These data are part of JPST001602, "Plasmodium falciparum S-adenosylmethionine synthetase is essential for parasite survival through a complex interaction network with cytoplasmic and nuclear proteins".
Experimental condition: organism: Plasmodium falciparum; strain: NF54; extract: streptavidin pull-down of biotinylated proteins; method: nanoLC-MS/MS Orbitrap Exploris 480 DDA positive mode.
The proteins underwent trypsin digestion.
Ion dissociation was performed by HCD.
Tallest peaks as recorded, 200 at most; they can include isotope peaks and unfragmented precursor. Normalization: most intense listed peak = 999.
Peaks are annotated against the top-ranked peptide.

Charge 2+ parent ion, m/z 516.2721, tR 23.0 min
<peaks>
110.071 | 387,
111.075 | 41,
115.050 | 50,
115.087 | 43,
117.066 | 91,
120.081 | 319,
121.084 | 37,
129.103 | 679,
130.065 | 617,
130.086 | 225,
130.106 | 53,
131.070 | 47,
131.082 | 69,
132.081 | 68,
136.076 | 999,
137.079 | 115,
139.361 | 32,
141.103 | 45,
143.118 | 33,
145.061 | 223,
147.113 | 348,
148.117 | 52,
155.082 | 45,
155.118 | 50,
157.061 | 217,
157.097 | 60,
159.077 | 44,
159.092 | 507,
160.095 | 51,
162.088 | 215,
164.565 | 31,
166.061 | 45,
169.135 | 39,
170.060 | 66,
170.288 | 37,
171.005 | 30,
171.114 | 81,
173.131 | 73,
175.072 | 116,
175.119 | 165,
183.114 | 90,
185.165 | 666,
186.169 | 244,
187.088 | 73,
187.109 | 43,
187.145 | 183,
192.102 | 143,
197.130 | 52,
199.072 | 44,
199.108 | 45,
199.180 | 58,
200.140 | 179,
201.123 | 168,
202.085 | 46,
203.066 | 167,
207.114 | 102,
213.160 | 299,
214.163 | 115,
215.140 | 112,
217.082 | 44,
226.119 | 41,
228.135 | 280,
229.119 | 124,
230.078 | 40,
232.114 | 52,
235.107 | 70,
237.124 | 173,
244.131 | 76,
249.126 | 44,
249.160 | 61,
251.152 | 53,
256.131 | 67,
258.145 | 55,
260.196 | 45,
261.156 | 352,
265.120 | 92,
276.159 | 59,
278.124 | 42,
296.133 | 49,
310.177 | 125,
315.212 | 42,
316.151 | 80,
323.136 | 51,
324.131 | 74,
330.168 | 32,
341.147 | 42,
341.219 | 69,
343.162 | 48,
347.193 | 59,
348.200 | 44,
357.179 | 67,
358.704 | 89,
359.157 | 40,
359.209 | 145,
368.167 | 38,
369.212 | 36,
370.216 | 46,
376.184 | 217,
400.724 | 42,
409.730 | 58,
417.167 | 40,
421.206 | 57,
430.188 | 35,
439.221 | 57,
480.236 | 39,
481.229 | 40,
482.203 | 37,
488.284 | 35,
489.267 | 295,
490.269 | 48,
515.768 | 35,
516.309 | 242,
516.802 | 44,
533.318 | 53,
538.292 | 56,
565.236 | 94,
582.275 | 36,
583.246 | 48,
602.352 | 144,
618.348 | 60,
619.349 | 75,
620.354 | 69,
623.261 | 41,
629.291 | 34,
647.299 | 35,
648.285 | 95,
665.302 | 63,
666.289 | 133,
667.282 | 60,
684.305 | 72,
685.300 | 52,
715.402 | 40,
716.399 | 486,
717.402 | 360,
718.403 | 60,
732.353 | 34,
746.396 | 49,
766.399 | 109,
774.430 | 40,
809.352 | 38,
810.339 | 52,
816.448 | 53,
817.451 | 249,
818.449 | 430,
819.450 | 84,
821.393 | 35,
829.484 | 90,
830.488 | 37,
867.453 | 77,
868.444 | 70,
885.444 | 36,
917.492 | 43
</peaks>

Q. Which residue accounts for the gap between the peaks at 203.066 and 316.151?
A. Delta = 113.085; match: leucine or isoleucine (L/I) (residue mass 113.084).

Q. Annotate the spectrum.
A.
  147.113 y1 +K
  261.156 y2 +N
  376.184 y3 +D
  489.267 y4 +I
  602.352 y5 +I
  716.399 y6 +N
  358.704 y6(2+)
  829.484 y7 +I
  203.066 b2 +SD
  316.151 b3 +I
  430.188 b4 +N
  885.444 b8
  129.103 y1-18
  130.086 y1-17
  244.131 y2-17
  359.157 y3-17
  175.072 a2
  130.106 y1-18 M+1
  148.117 y1 M+1
  490.269 y4 M+1
  717.402 y6 M+1
  718.403 y6 M+2
  830.488 y7 M+1

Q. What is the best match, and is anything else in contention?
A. SDINIIDNK
Match probability: 0.99
Not ruled out: nothing close
Probable second peptide in the scan: VITPSAIAEK/2 at m/z 514.80, with b2 213.160, y2 276.159, y3 347.193, y6 618.348, y7 715.402, y8 816.448